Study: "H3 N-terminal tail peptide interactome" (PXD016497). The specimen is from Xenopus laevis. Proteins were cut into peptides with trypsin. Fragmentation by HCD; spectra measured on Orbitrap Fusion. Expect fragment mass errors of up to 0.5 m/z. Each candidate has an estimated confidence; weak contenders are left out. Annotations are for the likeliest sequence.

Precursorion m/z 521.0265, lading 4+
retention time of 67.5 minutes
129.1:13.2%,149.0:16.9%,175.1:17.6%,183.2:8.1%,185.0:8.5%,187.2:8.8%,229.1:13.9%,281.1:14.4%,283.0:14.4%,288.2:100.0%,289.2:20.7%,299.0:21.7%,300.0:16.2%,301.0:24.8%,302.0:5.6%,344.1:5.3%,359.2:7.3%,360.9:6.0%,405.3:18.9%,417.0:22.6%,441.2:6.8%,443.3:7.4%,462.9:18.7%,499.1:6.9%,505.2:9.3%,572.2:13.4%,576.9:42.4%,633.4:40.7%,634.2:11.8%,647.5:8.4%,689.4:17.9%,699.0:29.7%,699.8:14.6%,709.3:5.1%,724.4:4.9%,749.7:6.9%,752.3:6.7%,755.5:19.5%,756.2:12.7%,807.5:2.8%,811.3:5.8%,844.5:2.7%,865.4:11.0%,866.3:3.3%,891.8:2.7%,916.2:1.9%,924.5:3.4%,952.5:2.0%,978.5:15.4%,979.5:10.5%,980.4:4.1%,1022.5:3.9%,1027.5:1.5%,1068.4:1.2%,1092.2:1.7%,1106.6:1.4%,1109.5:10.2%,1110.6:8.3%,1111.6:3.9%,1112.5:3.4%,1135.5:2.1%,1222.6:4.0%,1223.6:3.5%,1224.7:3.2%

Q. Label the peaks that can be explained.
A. 175.1 = y1; 288.2 = y2; 405.3 = y6^2; 924.5 = y7; 462.9 = y7^2; 576.9 = y9^2; 633.4 = y10^2; 699.0 = y11^2; 755.5 = y12^2; 229.1 = b2; 572.2 = b6; 1022.5 = y8-17; 1135.5 = y9-17

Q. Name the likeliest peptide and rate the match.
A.
#1 LDAGSQLMLIDDLHRDIR [confident]

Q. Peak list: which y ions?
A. y1, y2, y6, y7, y9, y10, y11 and y12.

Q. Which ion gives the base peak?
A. m/z 288.2 represents y2, namely the last 2 residues (IR), charge 1+.

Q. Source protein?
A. EIF-2-alpha kinase activator GCN1 (gcn1.L, A0A1L8I066), residues 2250 to 2267 (not unique: other genes encoding it, 3).

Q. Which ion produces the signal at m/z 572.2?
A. The signal at m/z 572.2 corresponds to b6, namely the first 6 residues (LDAGSQ), charge 1+.